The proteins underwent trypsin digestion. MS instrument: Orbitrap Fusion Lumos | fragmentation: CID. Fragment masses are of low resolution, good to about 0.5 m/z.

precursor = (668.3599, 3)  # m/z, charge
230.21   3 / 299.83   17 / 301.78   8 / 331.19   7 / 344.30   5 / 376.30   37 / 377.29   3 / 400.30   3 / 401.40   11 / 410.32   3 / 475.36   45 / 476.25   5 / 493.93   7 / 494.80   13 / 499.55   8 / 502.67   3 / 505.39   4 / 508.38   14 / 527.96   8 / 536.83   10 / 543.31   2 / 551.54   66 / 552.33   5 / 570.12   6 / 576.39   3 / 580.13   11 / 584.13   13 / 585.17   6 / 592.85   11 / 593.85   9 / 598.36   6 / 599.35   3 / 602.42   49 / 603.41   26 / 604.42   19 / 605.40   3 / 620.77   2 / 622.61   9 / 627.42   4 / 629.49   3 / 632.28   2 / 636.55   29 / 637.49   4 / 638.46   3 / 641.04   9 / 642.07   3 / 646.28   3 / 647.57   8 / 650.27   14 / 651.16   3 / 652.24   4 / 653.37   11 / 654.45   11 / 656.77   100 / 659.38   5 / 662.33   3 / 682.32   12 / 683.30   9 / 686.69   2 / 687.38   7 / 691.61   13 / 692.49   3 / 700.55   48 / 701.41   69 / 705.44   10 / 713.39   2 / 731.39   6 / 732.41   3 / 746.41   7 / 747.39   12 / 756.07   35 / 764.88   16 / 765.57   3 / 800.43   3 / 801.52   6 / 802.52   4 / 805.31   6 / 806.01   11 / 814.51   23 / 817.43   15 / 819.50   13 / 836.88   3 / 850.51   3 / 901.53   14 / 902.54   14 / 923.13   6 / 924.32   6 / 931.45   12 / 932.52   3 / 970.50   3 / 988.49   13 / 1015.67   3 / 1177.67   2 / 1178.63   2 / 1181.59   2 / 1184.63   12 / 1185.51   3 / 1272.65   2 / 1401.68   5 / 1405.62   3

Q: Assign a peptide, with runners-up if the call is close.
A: (tmt)-TPC(cam)GTANGPVNTEVK(tmt), probability 0.99

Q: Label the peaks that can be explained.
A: b1 = 331.19, y1 = 376.30, y1 isotope = 377.29, a2 = 400.30, y2 = 475.36, y2 isotope = 476.25, b8²⁺ = 494.80, y7-H2O²⁺ = 499.55, y7²⁺ = 508.38, y8-H2O²⁺ = 527.96, y8²⁺ = 536.83, b9²⁺ = 543.31, b10²⁺ = 592.85, y3 = 604.42, y3 isotope = 605.40, b4-H2O = 627.42, y10²⁺ = 629.49, b11-H2O²⁺ = 641.04, b11²⁺ = 650.27, b12-H2O²⁺ = 691.61, b12²⁺ = 700.55, y4 = 705.44, b5 = 746.41, b13-H2O²⁺ = 756.07, b13²⁺ = 764.88, y5-H2O = 801.52, b14²⁺ = 814.51, b6 = 817.43, y5 = 819.50, y14²⁺ = 836.88, y6-NH3 = 901.53, b7 = 931.45, b7 isotope = 932.52, b8-H2O = 970.50, b8 = 988.49, y7 = 1015.67, b10 = 1184.63, b10 isotope = 1185.51

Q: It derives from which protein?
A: PHD finger protein 12 (PHF12, Q96QT6), residues 532 to 546.

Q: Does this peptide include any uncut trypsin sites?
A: None.

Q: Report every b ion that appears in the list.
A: b1, b5, b6, b7, b8, b9, b10, b11, b12, b13 and b14.

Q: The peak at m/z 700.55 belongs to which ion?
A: m/z 700.55 is b12²⁺: the first 12 residues (TPCGTANGPVNT), charge 2+.